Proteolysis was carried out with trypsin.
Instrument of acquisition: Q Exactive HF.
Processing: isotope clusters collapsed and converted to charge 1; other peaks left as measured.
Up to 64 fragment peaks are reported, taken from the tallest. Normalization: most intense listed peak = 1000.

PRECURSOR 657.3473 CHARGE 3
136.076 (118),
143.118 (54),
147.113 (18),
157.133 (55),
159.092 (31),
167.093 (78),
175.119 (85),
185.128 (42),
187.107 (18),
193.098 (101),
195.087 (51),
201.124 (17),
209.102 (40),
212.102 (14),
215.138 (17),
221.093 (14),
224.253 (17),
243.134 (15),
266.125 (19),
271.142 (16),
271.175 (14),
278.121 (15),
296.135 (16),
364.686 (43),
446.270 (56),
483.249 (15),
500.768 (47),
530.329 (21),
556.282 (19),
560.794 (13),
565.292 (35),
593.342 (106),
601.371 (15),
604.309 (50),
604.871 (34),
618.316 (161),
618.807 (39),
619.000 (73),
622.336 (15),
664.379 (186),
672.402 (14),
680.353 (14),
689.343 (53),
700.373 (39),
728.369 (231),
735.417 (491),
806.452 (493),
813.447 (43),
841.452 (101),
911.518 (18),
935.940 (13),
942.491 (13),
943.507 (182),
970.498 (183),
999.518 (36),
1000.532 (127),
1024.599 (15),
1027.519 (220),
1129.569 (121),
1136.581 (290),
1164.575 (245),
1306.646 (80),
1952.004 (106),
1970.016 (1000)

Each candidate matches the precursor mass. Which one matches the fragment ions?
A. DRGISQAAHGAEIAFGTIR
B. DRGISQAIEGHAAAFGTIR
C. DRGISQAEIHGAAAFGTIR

B; DRGISQAIEGHAAAFGTIR. b and y ions matched to peaks: 8 for A, 20 for B and 15 for C.

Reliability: confident
Peaks accounted for:
| m/z | ion |
|---|---|
| 157.13 | internal-AI-CO |
| 167.09 | internal-GH-CO |
| 175.12 | y1 |
| 185.13 | internal-AI |
| 195.09 | internal-GH |
| 201.12 | internal-IS |
| 209.10 | internal-HA |
| 215.14 | internal-TI |
| 243.13 | internal-IE |
| 266.13 | internal-GHA |
| 271.18 | y2-NH3 |
| 364.69 | b7++ |
| 446.27 | y4 |
| 500.77 | y10++ |
| 556.28 | y11-H2O++ |
| 565.29 | y11++ |
| 593.34 | y5 |
| 618.32 | b12++ |
| 619.00 | y18+++ |
| 664.38 | y6 |
| 680.35 | b14-H2O++ |
| 689.34 | b14++ |
| 700.37 | a7 |
| 728.37 | b7 |
| 735.42 | y7 |
| 806.45 | y8 |
| 841.45 | b8 |
| 943.51 | y9 |
| 970.50 | b9 |
| 999.52 | a10 |
| 1000.53 | y10 |
| 1027.52 | b10 |
| 1129.57 | y11 |
| 1136.58 | a11 |
| 1164.58 | b11 |
| 1306.65 | b13 |
| 1970.02 | precursor |